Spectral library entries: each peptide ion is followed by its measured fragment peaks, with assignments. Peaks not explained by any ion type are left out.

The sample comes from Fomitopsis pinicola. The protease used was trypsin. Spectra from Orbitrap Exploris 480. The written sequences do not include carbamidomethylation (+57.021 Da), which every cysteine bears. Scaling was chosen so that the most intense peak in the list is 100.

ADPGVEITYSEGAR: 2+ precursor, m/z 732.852
m/z 127.086 (I=5) "int(PG-CO)", m/z 136.076 (I=16) "Imm-Y",
m/z 155.081 (I=54) "int(PG)", m/z 158.093 (I=7) "y1-NH3",
m/z 159.076 (I=4) "a2", m/z 175.120 (I=9) "y1",
m/z 254.150 (I=33) "int(PGV)", m/z 270.107 (I=4) "int(DPG)",
m/z 303.177 (I=8) "y3", m/z 341.146 (I=12) "b4",
m/z 383.192 (I=38) "int(PGVE)", m/z 440.215 (I=13) "b5",
m/z 496.276 (I=13) "int(PGVEI)", m/z 519.252 (I=15) "y5",
m/z 569.254 (I=6) "b6", m/z 630.818 (I=4) "y12-H2O^2",
m/z 639.818 (I=35) "y12^2", m/z 682.318 (I=34) "y6",
m/z 783.363 (I=76) "y7", m/z 896.446 (I=56) "y8",
m/z 1007.466 (I=6) "y9-H2O", m/z 1025.488 (I=100) "y9",
m/z 1124.565 (I=15) "y10", m/z 1181.576 (I=30) "y11",
m/z 1278.624 (I=14) "y12"
Estimated confidence: confident

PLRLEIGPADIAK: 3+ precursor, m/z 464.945
m/z 129.103 (I=42) "y1-H2O", m/z 130.086 (I=15) "y1-NH3",
m/z 147.113 (I=40) "y1", m/z 183.150 (I=26) "a2",
m/z 201.125 (I=16) "y2-NH3", m/z 218.150 (I=25) "y2",
m/z 284.124 (I=33) "int(PAD)", m/z 305.190 (I=52) "b5^2",
m/z 307.682 (I=21) "y6^2", m/z 331.237 (I=13) "y3",
m/z 341.145 (I=23) "int(GPAD)", m/z 397.208 (I=14) "int(EIGP)",
m/z 438.770 (I=16) "b8^2", m/z 512.323 (I=12) "int(LRLE)",
m/z 517.302 (I=20) "y5", m/z 531.795 (I=16) "b10^2",
m/z 609.371 (I=100) "b5", m/z 614.352 (I=39) "y6",
m/z 648.383 (I=17) "y12^2", m/z 671.373 (I=22) "y7",
m/z 722.453 (I=17) "b6", m/z 779.479 (I=29) "b7",
m/z 1062.585 (I=16) "b10"
Estimated confidence: fairly confident
Also possible: PLRLEIGPADLAK (doubtful)

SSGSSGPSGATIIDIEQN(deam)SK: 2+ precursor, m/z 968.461
m/z 145.061 (I=10) "int(SG)", m/z 157.061 (I=17) "b2-H2O",
m/z 175.072 (I=17) "b2", m/z 214.083 (I=24) "b3-H2O",
m/z 232.095 (I=12) "b3", m/z 234.146 (I=19) "y2",
m/z 242.114 (I=15) "int(SGP)", m/z 301.117 (I=16) "b4-H2O",
m/z 319.124 (I=11) "b4", m/z 349.173 (I=19) "y3",
m/z 445.166 (I=17) "b6-H2O", m/z 477.230 (I=33) "y4",
m/z 527.284 (I=10) "int(PSGATI)", m/z 606.274 (I=58) "y5",
m/z 719.361 (I=50) "y6", m/z 737.374 (I=23) "y14^2",
m/z 756.879 (I=9) "y15-H2O^2", m/z 765.885 (I=9) "y15^2",
m/z 775.323 (I=12) "b10", m/z 834.385 (I=83) "y7",
m/z 858.360 (I=11) "b11-H2O", m/z 876.369 (I=8) "b11",
m/z 947.470 (I=100) "y8", m/z 1060.546 (I=37) "y9",
m/z 1161.600 (I=85) "y10", m/z 1232.641 (I=37) "y11",
m/z 1289.651 (I=51) "y12", m/z 1376.687 (I=37) "y13",
m/z 1455.736 (I=9) "y14-H2O", m/z 1473.742 (I=46) "y14",
m/z 1474.733 (I=52) "y14 13C", m/z 1530.763 (I=41) "y15",
m/z 1617.788 (I=13) "y16"
Estimated confidence: fairly confident

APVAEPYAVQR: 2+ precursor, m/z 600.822
m/z 136.075 (I=3) "Imm-Y", m/z 141.102 (I=27) "a2",
m/z 143.118 (I=2) "int(VA-CO)", m/z 169.097 (I=44) "b2",
m/z 169.133 (I=24) "int(PV-CO)", m/z 171.113 (I=5) "int(VA)",
m/z 175.119 (I=8) "y1", m/z 197.128 (I=16) "int(PV)",
m/z 201.087 (I=2) "int(AE)", m/z 233.129 (I=1) "int(PY-CO)",
m/z 240.170 (I=3) "a3", m/z 250.155 (I=5) "b3-H2O",
m/z 261.123 (I=1) "int(PY)", m/z 268.165 (I=28) "b3",
m/z 286.150 (I=2) "y2-NH3", m/z 303.177 (I=2) "y2",
m/z 311.209 (I=5) "a4", m/z 332.160 (I=3) "int(PYA)",
m/z 339.203 (I=15) "b4", m/z 367.203 (I=4) "y6^2",
m/z 397.209 (I=10) "int(PVAE)", m/z 402.246 (I=3) "y3",
m/z 431.228 (I=2) "int(PYAV)", m/z 440.250 (I=4) "a5",
m/z 468.245 (I=7) "b5", m/z 473.282 (I=4) "y4",
m/z 636.341 (I=4) "y5", m/z 716.372 (I=4) "y6-NH3",
m/z 733.398 (I=100) "y6", m/z 844.438 (I=4) "y7-H2O",
m/z 862.440 (I=28) "y7", m/z 915.464 (I=2) "y8-H2O",
m/z 933.478 (I=63) "y8", m/z 1032.546 (I=30) "y9",
m/z 1129.595 (I=3) "y10"
Estimated confidence: confident

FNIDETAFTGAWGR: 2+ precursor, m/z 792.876
m/z 120.081 (I=100) "Imm-F", m/z 175.120 (I=30) "y1",
m/z 245.095 (I=14) "b2-NH3", m/z 262.119 (I=98) "b2",
m/z 546.277 (I=18) "y5", m/z 647.327 (I=36) "y6",
m/z 865.435 (I=44) "y8", m/z 966.477 (I=42) "y9",
m/z 1095.514 (I=43) "y10", m/z 1210.541 (I=62) "y11",
m/z 1323.659 (I=23) "y12"
Estimated confidence: confident

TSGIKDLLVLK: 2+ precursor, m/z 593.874
m/z 129.102 (I=91) "y1-H2O", m/z 130.087 (I=43) "y1-NH3",
m/z 147.113 (I=100) "y1", m/z 161.092 (I=19) "a2",
m/z 171.077 (I=13) "b2-H2O", m/z 189.088 (I=18) "b2",
m/z 228.097 (I=27) "b3-H2O", m/z 246.110 (I=12) "b3",
m/z 260.197 (I=66) "y2", m/z 331.197 (I=17) "a4",
m/z 342.201 (I=13) "int(DLL)", m/z 359.197 (I=12) "b4",
m/z 359.264 (I=23) "y3", m/z 499.829 (I=17) "y9^2",
m/z 543.353 (I=15) "y10^2", m/z 700.470 (I=22) "y6",
m/z 715.400 (I=17) "b7", m/z 927.552 (I=53) "b9",
m/z 998.671 (I=18) "y9"
Estimated confidence: confident